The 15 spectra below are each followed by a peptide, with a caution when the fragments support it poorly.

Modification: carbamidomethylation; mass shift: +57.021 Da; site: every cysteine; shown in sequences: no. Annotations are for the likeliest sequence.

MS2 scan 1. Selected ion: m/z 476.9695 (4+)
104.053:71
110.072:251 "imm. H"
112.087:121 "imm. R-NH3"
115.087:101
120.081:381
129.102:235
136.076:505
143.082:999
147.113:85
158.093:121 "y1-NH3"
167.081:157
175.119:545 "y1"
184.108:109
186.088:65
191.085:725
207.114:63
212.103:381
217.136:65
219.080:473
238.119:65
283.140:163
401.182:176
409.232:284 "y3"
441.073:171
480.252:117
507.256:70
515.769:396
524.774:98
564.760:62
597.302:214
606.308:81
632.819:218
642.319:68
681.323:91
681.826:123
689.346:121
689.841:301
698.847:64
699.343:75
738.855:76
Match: RAS(ph)SLIENGHS(ph)AIPHR (15%); or S(ph)FINIADHFGERFDR with an M+1 precursor (15%); or RAS(ph)S(ph)LIENGHSAIPHR (10%); or RASS(ph)LIENGHS(ph)AIPHR (10%)

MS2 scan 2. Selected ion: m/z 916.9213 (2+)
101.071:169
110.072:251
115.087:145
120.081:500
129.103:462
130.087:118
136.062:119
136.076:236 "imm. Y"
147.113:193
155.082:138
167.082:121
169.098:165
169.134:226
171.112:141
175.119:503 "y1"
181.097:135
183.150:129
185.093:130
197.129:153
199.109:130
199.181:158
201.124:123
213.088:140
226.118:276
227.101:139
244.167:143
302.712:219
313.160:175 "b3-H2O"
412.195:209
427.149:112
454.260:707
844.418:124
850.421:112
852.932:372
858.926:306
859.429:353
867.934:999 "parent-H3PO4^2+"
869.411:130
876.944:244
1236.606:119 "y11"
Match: RSSVS(ph)PYSLEMGLGNR (25%); or RSS(ph)VSPYSLEMGLGNR (20%); or RS(ph)SVSPYSLEMGLGNR (15%)
The site of the modification is ambiguous.

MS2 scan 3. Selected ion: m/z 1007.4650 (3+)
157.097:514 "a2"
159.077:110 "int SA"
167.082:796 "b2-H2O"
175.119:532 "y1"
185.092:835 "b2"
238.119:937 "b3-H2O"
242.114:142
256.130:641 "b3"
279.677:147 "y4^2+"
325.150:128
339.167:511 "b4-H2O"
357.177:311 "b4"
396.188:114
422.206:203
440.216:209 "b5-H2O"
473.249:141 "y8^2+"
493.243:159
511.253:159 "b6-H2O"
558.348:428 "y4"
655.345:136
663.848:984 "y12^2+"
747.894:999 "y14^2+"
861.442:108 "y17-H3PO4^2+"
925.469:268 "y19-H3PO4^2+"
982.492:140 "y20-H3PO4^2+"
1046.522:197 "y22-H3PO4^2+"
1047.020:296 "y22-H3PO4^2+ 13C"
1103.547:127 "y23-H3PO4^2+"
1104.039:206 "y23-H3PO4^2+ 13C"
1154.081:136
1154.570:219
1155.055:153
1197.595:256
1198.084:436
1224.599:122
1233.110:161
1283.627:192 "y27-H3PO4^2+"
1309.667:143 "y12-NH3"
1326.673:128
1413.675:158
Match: PSATTASTNGANGASAS(ph)PAPGNLSANDNIRR (75%); or PSATTASTNGANGAS(ph)ASPAPGNLSANDNIRR (20%)
The site of the modification is ambiguous.

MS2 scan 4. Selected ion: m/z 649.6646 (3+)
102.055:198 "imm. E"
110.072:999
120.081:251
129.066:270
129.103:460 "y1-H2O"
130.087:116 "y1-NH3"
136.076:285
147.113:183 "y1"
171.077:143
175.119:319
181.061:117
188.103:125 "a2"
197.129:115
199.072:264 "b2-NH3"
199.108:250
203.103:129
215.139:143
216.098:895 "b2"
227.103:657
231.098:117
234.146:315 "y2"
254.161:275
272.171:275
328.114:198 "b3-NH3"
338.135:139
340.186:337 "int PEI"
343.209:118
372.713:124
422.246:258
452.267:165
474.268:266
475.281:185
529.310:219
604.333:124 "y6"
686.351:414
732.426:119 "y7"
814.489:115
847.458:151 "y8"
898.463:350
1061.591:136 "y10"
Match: TNEPEIMATIDKEGAISK (90%)
Molecular formula: C82H139N21O31S; Share of listed intensity explained: 35%

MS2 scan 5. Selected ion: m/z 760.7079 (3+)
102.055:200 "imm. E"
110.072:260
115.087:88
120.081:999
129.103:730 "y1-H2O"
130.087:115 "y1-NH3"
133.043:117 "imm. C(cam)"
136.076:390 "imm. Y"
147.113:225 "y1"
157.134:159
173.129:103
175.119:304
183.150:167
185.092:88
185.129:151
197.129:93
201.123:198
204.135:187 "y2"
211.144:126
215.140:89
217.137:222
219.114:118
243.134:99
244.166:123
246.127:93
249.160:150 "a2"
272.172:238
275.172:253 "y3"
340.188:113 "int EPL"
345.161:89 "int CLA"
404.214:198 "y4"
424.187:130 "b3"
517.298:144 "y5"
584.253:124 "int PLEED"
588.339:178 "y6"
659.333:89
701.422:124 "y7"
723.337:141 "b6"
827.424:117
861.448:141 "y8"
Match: LYM(ox)VAEPLEEDLCLAIEAGK (99%)
Molecular formula: C100H162N22O34S2; Share of listed intensity explained: 49%

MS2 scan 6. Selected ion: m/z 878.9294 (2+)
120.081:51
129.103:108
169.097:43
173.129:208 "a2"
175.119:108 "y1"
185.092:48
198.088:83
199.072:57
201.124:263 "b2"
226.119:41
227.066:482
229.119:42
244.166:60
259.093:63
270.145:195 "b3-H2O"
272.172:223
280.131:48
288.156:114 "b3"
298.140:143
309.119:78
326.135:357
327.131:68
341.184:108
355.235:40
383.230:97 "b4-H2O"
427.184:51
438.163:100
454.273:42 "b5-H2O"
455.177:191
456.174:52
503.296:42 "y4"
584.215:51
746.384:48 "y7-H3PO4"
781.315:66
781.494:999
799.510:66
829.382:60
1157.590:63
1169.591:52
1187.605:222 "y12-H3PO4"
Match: SISLAPSSGLS(ph)SSVQTR (25%); or SISLAPSSGLSSS(ph)VQTR (25%); or SISLAPSSGLSS(ph)SVQTR (20%); or SISLAPSS(ph)GLSSSVQTR (5%)
The site of the modification is ambiguous.

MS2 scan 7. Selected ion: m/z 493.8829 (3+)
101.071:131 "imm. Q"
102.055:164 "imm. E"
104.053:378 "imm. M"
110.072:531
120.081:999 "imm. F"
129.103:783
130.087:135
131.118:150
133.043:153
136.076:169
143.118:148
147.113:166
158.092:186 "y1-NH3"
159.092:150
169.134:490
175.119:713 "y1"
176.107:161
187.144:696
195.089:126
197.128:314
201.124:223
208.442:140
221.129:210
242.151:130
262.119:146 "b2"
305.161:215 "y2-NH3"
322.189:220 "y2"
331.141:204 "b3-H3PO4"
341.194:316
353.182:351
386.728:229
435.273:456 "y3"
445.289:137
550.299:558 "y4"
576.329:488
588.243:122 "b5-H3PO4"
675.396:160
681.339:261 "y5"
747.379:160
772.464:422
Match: NFS(ph)QELMDIFR (99%)
Molecular formula: C62H95N16O22PS; Share of listed intensity explained: 40%

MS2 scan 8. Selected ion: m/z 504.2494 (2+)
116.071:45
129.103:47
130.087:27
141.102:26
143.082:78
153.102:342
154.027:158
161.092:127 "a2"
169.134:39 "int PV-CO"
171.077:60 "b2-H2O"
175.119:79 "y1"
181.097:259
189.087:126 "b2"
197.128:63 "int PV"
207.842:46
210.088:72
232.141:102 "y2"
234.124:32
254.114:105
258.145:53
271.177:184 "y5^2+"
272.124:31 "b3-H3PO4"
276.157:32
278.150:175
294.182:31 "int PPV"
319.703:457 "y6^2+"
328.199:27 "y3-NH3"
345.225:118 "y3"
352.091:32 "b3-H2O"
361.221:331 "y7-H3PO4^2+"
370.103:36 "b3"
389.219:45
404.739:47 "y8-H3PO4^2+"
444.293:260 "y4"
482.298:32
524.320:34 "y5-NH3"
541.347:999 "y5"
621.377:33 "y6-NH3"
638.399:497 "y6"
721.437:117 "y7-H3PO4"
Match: TST(ph)PPVIGR (98%)
Molecular formula: C40H71N12O16P; Share of listed intensity explained: 71%

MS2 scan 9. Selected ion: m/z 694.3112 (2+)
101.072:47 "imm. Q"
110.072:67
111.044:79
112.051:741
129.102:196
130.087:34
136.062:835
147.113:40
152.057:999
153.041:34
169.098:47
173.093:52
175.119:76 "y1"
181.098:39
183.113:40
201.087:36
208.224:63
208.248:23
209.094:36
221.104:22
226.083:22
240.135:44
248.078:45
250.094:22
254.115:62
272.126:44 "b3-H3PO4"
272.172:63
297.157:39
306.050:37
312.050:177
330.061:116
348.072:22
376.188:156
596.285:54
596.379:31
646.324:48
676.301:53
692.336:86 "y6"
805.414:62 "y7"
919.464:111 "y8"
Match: TST(ph)VNLSQSQSR (50%); or TS(ph)TVNLSQSQSR (30%); or T(ph)STVNLSQSQSR (10%)
The site of the modification is ambiguous.

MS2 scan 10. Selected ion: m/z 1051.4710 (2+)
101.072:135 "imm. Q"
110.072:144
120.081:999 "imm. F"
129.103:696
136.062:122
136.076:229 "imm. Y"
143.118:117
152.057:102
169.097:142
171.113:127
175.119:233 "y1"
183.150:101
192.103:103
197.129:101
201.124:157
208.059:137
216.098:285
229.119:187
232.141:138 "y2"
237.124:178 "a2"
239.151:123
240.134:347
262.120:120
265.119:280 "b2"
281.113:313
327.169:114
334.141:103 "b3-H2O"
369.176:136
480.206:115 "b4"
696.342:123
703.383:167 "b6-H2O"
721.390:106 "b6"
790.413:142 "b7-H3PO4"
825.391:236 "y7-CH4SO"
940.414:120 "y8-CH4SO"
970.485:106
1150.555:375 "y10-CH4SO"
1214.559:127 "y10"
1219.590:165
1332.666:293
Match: YTSQKLS(ph)PLDEYFAM(ox)GR (90%)
Molecular formula: C90H137N22O32PS; Share of listed intensity explained: 46%

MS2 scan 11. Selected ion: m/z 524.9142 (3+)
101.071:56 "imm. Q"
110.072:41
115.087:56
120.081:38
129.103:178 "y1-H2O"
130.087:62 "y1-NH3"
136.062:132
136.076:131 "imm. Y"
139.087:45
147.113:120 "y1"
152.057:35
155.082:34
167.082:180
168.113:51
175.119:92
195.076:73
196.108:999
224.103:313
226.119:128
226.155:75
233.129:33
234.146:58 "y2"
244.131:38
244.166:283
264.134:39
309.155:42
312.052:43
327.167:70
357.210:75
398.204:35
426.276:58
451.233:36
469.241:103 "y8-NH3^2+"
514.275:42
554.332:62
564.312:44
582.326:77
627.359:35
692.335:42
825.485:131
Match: ISS(ph)PGPYSQQTLSK (20%); or ISSPGPYSQQT(ph)LSK (20%); or ISSPGPYS(ph)QQTLSK (10%); or ISSPGPY(ph)SQQTLSK (5%)
The site of the modification is ambiguous.

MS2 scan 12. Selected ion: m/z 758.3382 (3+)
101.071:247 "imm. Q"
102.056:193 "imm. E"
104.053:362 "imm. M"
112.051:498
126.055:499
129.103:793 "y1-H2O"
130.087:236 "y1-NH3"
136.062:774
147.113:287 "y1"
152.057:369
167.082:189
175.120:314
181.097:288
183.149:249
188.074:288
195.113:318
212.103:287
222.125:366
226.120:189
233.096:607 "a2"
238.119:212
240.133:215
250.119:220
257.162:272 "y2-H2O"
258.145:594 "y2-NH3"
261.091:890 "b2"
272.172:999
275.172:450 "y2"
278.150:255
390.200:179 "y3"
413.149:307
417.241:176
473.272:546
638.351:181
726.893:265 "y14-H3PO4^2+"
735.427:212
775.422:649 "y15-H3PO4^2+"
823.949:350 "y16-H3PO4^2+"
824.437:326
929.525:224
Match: MEST(ph)PPPATRVPTS(ph)TVADQK (25%); or MEST(ph)PPPATRVPT(ph)STVADQK (25%); or MEST(ph)PPPATRVPTST(ph)VADQK (15%); or MES(ph)TPPPATRVPTS(ph)TVADQK (5%)
The site of the modification is ambiguous.

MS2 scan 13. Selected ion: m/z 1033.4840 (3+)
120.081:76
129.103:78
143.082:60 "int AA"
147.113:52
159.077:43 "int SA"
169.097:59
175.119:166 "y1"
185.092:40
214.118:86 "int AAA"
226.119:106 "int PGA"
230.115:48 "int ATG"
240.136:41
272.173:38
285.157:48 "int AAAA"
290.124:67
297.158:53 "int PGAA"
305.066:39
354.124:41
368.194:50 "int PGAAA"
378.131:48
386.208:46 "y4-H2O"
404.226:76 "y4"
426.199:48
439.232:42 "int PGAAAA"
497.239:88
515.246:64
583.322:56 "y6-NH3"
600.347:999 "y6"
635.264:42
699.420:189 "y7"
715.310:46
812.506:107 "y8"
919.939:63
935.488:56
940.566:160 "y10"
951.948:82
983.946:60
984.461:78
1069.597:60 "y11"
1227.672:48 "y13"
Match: MSATGTTT(ph)PGAAAAAATTSGNGTEGALVPVSAAR (25%); or MSATGTT(ph)TPGAAAAAATTSGNGTEGALVPVSAAR (5%); or MSATGT(ph)TTPGAAAAAATTSGNGTEGALVPVSAAR (5%); or MSAT(ph)GTTTPGAAAAAATTSGNGTEGALVPVSAAR (5%)
The site of the modification is ambiguous.

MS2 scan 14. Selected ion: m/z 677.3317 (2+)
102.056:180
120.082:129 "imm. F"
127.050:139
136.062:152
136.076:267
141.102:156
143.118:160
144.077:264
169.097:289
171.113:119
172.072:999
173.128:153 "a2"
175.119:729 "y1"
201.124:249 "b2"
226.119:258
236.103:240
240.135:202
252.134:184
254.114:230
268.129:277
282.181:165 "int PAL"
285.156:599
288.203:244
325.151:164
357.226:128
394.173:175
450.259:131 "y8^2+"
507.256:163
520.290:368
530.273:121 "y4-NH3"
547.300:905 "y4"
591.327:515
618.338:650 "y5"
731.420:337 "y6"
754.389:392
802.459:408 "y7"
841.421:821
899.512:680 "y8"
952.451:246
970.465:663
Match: ISSS(ph)PALAPFQR (70%); or ISS(ph)SPALAPFQR (25%)
The site of the modification is ambiguous.

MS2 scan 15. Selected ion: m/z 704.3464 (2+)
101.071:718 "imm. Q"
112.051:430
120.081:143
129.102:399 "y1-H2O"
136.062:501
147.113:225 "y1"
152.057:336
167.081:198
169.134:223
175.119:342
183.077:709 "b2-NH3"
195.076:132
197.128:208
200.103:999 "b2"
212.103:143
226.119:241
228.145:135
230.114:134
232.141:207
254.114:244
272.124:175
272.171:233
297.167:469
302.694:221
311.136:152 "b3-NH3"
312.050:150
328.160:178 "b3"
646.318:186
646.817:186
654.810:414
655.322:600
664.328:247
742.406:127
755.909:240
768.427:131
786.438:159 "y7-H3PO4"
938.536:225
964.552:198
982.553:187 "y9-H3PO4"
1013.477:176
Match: AQQPVT(ph)SVEQLK (45%); or AQQPVTS(ph)VEQLK (40%)
The site of the modification is ambiguous.

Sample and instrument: organism=Neurospora crassa. Proteins were digested with trypsin. Data acquired on Q Exactive.